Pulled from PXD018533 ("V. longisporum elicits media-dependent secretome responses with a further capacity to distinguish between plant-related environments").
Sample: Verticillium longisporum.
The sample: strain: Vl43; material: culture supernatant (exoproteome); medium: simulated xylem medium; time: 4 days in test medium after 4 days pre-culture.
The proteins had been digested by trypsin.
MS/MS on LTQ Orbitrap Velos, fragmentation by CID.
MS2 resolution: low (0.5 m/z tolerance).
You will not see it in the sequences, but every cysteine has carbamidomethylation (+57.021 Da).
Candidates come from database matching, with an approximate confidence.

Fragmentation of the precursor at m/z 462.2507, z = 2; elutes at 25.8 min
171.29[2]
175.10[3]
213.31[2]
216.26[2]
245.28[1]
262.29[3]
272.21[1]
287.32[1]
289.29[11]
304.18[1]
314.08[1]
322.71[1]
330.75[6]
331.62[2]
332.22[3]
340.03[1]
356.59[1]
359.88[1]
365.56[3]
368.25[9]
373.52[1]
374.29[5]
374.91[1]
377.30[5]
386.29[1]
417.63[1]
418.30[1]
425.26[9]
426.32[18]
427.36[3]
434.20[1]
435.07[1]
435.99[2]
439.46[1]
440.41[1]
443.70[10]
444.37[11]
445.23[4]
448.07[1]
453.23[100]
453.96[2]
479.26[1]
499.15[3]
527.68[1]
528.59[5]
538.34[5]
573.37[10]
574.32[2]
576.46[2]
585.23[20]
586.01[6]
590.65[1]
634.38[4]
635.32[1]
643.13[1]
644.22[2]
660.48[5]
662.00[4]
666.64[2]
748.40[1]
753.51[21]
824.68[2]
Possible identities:
1. VASQLYSR (0.99)
PTMs: none
Chemical formula: C40H66N12O13
Monoisotopic mass: 922.4872 Da
Error: -0.4 ppm
Intensity explained: 49%
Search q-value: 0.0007
Measured neutral mass: 922.487 Da
Cleavage: one end was not made by the enzyme
Order taken from the database: V1-A2, S3-Q4
Explained peaks: 175.10 [y1]; 262.29 [y2]; 425.26 [y3]; 538.34 [y4]; 753.51 [y6]; 377.30 [y6++]; 171.29 [b2]; 499.15 [b5]; 368.25 [b4-H2O]; 634.38 [a6]; 453.23 [parent-H2O++]